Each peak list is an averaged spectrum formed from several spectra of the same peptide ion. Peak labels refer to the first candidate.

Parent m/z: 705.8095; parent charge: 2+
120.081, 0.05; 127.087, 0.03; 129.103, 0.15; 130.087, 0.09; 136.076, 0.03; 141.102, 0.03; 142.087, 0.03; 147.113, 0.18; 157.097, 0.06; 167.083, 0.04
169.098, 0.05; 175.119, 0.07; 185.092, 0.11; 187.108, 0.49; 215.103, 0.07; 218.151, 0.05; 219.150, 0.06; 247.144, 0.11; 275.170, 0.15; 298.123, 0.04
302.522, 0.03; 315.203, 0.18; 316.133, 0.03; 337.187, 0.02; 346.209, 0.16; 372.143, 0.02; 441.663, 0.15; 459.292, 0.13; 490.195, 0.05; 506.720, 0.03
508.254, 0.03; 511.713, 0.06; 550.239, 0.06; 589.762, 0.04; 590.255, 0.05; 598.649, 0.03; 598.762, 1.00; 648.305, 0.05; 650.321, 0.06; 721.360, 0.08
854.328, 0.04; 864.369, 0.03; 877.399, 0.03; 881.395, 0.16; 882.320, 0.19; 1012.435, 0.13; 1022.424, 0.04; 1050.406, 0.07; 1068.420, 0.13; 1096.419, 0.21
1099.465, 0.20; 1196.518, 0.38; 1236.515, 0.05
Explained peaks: 169.10 is y1, 337.19 is y3, 508.25 is y5, 650.32 is y7, 721.36 is y8, 881.40 is y9, 1012.44 is y10, 506.72 is y10^2, 1099.47 is y11, 550.24 is y11^2, 1196.52 is y12, 598.76 is y12^2, 648.31 is y13^2, 215.10 is b2, 864.37 is y9-17, 589.76 is y12-18^2, 590.26 is y12-17^2, 187.11 is a2, 157.10 is internal PS-28, 167.08 is internal PS-18, 185.09 is internal PS, 298.12 is internal PSM-18, 316.13 is internal PSM
Proposed peptide: DVPSMC[+57.0215]AAAGNPAK with a sodium ion in place of a proton (+21.982 Da) (unlocalised) (prob. 99%)

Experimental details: The sample was taken from Escherichia coli. The technique used to fragment the peptides was HCD.